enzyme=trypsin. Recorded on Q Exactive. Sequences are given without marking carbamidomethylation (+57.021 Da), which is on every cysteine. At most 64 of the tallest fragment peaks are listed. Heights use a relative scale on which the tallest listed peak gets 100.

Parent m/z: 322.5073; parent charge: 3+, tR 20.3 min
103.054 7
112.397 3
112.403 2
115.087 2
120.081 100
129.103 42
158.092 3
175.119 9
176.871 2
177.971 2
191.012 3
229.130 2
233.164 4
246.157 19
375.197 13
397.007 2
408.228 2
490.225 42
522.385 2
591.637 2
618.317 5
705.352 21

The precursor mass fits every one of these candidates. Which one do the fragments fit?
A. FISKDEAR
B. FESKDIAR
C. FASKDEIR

The peptide is FISKDEAR (A).

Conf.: high, 99%
Explained peaks:
ion	m/z
y1	175.119
y2	246.157
y3	375.197
y4	490.225
y5	618.317
y6	705.352
y1-17	158.092
y2-17	229.130
a2	233.164
immonium F	120.081